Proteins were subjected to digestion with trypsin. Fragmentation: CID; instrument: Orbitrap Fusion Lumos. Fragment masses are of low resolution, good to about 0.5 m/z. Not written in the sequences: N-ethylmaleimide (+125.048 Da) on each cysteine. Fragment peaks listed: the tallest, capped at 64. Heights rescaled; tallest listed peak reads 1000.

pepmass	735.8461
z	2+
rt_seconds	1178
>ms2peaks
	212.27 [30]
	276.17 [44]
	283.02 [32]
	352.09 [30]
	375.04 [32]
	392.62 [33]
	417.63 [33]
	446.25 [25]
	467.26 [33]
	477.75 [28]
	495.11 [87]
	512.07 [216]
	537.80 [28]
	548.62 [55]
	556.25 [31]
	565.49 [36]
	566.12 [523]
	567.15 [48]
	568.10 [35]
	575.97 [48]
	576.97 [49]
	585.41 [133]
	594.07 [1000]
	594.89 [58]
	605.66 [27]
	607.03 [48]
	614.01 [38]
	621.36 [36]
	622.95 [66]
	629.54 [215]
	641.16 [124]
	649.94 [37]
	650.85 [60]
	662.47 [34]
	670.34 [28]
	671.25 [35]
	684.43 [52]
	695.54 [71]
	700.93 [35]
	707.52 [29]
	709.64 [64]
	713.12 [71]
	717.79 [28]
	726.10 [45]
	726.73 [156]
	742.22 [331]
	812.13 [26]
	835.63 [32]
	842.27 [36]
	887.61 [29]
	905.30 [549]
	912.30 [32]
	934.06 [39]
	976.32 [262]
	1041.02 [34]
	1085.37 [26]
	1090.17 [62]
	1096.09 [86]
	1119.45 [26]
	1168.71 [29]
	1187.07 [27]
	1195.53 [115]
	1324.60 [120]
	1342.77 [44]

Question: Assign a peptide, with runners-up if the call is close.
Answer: [Gln->pyro-Glu]-QTAPNAYTEHVEK 0.99

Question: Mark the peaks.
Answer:
m/z 375.04: y3+
m/z 512.07: y4+
m/z 641.16: y5+
m/z 742.22: y6+
m/z 905.30: y7+
m/z 976.32: y8+
m/z 594.07: y10++
m/z 629.54: y11++
m/z 495.11: b5+
m/z 566.12: b6+
m/z 1195.53: b11+
m/z 1324.60: b12+
m/z 585.41: y10-H2O++
m/z 812.13: b8-H2O+
m/z 726.73: p-H2O++
m/z 567.15: b6+ isotope

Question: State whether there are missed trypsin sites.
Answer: Zero missed sites.

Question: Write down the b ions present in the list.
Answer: b5, b6, b11 and b12.

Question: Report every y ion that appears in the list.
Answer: y3, y4, y5, y6, y7, y8, y10 and y11.